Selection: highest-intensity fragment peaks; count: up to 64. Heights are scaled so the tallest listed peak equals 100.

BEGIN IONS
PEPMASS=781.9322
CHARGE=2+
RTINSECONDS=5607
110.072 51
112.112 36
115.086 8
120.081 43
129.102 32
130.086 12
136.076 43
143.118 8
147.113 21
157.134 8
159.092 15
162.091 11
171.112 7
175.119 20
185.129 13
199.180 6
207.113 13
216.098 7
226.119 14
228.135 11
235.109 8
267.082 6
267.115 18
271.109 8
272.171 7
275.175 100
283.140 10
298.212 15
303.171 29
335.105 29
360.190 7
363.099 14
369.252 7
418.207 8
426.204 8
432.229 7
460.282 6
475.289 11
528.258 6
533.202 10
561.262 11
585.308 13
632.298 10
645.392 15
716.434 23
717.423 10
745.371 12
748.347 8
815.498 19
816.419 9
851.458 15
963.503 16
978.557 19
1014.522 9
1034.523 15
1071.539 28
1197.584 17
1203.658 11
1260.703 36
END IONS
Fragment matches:
129.10	y1-H2O
130.09	y1-NH3
136.08	imm. Y
143.12	internal LG-CO
147.11	y1
162.09	a1
171.11	internal LG
216.10	internal TN
226.12	internal PQ
228.14	internal NL
275.18	a2
283.14	internal GPQ
303.17	b2
360.19	b3
475.29	y4
585.31	b5
645.39	y6
716.43	y7
815.50	y8
978.56	y9
1071.54	b10-NH3
1203.66	y11
1260.70	y12
Match: [Delta:H(2)C(2)]-YLGPQYVAGITNLK
Chance of being right: 85%
PTMs: an acetaldehyde adduct on the N-terminus; Intensity explained: 49%; Cleavages seen: 8 of 13; From protein: Lactotransferrin (LTF, P02788); Position in protein: 681-694; Taxon: Homo sapiens; Precursor neutral mass: 1561.850 Da; Residues the ladder does not order: Y1-L2, P4-Q5, G9-I10, T11-L13

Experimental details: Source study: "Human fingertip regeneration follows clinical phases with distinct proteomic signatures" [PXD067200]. Organism(s): Homo sapiens. Recorded for this sample: material: wound fluid; clinical group: fingertip amputation wound; treatment: silicone finger cap. Digestion of the proteins employed trypsin. These spectra were measured on Q Exactive HF.